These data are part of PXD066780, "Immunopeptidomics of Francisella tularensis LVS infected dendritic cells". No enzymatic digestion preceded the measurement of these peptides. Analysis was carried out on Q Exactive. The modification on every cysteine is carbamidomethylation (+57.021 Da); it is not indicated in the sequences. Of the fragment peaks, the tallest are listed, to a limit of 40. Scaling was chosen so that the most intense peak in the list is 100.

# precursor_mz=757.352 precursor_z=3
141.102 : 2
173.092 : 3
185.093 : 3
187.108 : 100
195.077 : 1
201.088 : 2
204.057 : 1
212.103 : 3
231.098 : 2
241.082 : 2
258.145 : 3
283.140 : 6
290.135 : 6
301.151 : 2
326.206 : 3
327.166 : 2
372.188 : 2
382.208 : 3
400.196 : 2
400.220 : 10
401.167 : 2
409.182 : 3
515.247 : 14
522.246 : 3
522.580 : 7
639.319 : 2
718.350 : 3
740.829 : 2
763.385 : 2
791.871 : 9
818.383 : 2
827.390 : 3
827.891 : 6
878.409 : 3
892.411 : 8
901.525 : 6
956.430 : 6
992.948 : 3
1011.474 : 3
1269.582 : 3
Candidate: DGKVDPAGRYFAGTM(ox)AEETAPA
Estimated confidence: 0.90
Mods: oxidation on M15 | Chemical formula: C97H148N26O35S | Cleavages seen: 10 of 21 | Taxon: Mus musculus | Order taken from the database: D1-K3, P6-A12, G13-T14, P21-A22
What each peak is: 187.108 y2 | 515.247 b5 | 400.220 b4 | 791.871 b15^2 | 283.140 b3-H2O | 956.430 b18^2 | 718.350 b14^2 | 258.145 y3 | 382.208 b4-H2O | 173.092 internal TA | 827.390 b16^2 | 878.409 y17^2 | 639.319 b12^2 | 301.151 b3 | 818.383 b16-H2O^2 | 231.098 internal ET | 201.088 internal AE